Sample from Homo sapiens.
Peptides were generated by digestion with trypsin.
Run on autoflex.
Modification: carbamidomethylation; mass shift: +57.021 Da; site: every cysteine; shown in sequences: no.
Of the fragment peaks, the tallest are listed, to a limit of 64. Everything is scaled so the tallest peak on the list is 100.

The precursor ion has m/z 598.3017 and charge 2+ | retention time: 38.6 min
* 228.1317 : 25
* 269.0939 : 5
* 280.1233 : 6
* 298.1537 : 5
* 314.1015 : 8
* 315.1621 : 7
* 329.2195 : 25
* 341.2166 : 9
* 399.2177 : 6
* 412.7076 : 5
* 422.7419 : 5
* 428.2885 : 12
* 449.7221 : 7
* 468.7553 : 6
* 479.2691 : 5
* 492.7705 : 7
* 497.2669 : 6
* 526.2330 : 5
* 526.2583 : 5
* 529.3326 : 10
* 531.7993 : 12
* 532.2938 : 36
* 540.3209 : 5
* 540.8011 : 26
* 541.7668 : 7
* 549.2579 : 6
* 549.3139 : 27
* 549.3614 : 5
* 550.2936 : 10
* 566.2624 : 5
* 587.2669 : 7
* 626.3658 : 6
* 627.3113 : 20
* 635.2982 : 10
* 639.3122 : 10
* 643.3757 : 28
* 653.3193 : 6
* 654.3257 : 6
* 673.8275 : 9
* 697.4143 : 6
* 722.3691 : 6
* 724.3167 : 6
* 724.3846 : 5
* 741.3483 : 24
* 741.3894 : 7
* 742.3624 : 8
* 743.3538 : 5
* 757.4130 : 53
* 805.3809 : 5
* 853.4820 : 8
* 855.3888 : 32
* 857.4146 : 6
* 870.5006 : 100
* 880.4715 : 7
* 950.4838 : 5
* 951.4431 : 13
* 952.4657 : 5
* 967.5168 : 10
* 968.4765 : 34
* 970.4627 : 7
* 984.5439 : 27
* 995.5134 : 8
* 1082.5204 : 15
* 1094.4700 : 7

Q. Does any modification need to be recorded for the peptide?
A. Yes, it carries phosphorylation on S9.

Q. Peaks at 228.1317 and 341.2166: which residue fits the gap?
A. The peaks are 113.0849 apart, matching leucine or isoleucine (L/I) with residue mass 113.0841.

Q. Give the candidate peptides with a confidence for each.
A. LNLNNTVLS(ph)K [0.99]

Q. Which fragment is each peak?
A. b2 (228.1317) | int(NTV) (315.1621) | y3-H3PO4 (329.2195) | b3 (341.2166) | y4-H3PO4 (428.2885) | y9-H3PO4(2+) (492.7705) | y4 (526.2583) | y5-H3PO4 (529.3326) | y9(2+) (541.7668) | precursor-H3PO4(2+) (549.3139) | y5 (627.3113) | y6-H3PO4 (643.3757) | b6-NH3 (653.3193) | y6-NH3 (724.3167) | y6 (741.3483) | y7-H3PO4 (757.4130) | y7 (855.3888) | y8-H3PO4 (870.5006) | y8-H2O (950.4838) | y8-NH3 (951.4431) | y8 (968.4765) | y9-H3PO4 (984.5439) | y9 (1082.5204)

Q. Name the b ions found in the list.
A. b2 and b3.

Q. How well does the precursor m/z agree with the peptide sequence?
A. The mass error is -10.1 ppm, as the calculated m/z is 598.3078.

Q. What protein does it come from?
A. Bifunctional glutamate/proline--tRNA ligase (EPRS1, P07814), residues 426 to 435.

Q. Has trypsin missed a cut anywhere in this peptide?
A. The peptide contains none.